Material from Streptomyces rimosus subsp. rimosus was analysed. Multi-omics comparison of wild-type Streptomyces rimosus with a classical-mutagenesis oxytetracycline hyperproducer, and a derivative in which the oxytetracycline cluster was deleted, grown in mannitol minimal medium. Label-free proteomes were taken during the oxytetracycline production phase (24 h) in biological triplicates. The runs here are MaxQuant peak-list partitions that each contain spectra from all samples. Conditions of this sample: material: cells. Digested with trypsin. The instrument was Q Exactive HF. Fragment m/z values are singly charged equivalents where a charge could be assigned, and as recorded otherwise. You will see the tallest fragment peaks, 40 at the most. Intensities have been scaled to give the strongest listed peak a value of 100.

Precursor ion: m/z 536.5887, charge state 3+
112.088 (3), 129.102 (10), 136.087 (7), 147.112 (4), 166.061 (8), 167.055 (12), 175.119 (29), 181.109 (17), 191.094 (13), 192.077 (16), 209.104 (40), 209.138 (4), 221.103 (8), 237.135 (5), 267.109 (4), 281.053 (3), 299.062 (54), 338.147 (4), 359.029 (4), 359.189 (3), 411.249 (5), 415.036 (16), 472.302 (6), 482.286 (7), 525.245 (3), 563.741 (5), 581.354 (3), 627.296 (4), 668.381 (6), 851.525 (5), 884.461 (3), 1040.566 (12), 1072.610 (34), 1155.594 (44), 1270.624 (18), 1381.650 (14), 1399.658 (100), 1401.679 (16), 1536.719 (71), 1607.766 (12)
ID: AHEDDRDTSVAHVR (prob. 0.99)
Modifications: none | Formula: C64H102N24O25 | Calculated monoisotopic mass: 1606.7448 Da | Precursor mass error: -0.3 ppm | Share of listed intensity explained: 66% | Bond coverage: 11 of 13 | Taxon: Streptomyces rimosus | Neutral mass: 1606.744 Da
Peak annotations:
mz,ion
112.088,R-NH3 immonium
175.119,y1
181.109,a2
191.094,b2-H2O
209.104,b2
237.135,int HV
267.109,int HE
338.147,b3
411.249,y3
482.286,y4
563.741,b10²⁺
581.354,y5
627.296,y11-NH3²⁺
668.381,y6
884.461,y8
1040.566,y9
1155.594,y10
1270.624,y11
1381.650,y12-H2O
1399.658,y12
1536.719,y13
1607.766,p